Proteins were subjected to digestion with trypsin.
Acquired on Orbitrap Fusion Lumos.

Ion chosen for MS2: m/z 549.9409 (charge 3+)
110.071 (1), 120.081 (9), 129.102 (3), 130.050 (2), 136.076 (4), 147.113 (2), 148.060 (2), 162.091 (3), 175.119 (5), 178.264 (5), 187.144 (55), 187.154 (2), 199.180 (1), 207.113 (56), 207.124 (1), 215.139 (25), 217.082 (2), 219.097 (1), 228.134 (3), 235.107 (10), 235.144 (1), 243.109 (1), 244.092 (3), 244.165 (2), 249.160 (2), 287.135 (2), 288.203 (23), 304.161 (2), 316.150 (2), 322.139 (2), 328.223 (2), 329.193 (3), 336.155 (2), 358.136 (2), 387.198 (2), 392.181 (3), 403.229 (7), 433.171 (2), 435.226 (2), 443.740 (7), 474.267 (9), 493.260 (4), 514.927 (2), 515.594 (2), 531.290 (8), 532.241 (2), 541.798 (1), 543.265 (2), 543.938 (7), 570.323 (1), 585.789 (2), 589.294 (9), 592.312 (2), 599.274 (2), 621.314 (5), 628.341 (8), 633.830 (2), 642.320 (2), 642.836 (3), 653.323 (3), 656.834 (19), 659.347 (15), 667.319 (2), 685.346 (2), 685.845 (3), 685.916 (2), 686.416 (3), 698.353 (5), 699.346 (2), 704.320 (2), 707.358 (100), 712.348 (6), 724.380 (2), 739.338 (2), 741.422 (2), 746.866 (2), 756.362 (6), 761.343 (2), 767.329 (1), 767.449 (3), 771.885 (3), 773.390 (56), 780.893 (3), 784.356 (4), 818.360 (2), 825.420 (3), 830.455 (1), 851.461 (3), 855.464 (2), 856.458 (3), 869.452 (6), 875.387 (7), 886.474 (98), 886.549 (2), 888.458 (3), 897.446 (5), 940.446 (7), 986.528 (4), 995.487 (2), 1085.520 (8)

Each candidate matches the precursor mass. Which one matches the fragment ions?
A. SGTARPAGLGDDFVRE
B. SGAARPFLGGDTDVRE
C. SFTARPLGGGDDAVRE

Which one? C, SFTARPLGGGDDAVRE.

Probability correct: 0.99
Matched peaks:
y14(2+): 707.358
a2: 207.113
y13(2+): 656.834
b2: 235.107
F immonium: 120.081
y5: 589.294
y4: 474.267
y11: 1085.520
y3: 403.229
parent-18(3+): 543.938
y9: 875.387
y12(2+): 621.314
y14-18(2+): 698.353
y15-18(2+): 771.885
internal-TAR: 329.193
y15(2+): 780.893
internal-LGG: 228.134
y2: 304.161
y1: 148.060
y6: 704.320
y11(2+): 543.265
y8: 818.360
y7: 761.343
b3: 336.155
y1-18: 130.050
y2-17: 287.135
b8: 830.455